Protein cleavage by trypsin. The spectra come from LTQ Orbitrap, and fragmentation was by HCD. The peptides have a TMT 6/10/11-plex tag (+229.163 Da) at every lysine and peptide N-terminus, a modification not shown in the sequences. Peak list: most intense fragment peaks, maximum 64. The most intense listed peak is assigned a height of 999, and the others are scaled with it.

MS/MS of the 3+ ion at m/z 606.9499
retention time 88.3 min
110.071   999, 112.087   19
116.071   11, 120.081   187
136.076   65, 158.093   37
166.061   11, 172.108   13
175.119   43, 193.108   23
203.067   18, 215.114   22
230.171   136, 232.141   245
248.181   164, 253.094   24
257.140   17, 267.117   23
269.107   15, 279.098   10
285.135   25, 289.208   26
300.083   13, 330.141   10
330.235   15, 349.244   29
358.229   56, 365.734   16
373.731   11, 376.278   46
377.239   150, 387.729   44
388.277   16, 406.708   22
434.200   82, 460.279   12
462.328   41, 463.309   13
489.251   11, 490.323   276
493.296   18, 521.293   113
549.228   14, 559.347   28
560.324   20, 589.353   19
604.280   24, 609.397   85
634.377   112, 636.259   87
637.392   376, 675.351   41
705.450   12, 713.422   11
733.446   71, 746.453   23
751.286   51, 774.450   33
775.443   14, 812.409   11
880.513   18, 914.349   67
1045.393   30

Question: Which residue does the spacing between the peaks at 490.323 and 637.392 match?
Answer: A gap of 147.069 fits phenylalanine (F), residue mass 147.068.

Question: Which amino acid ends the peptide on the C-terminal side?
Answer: Arginine, symbol R.

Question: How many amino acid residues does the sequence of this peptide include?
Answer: Number of residues: 13.

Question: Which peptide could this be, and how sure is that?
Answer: FLFHMYDSDSDGR
ID confidence: 99%
Alternatives: none found

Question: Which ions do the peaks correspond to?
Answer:
imm(H) 110.071
b3 637.392
b2 490.323
y2 232.141
imm(F) 120.081
b1 377.239
whole tag 230.171
y6 636.259
a3 609.397
y4 434.200
y8 914.349
imm(Y) 136.076
y7 751.286
b4++ 387.729
y1 175.119
a2 462.328
y1-NH3 158.093
b4 774.450
y9 1045.393
a1 349.244
int FH 285.135
a4 746.453
y2-NH3 215.114
imm(R-NH3) 112.087
int DS 203.067
int FH-CO 257.140
int HM 269.107
y5 549.228
int YD 279.098
y3-NH3 330.141

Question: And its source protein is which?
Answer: Calcineurin B homologous protein 3 (TESC, Q96BS2), residues 117 to 129.

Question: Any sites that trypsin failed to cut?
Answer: None were missed.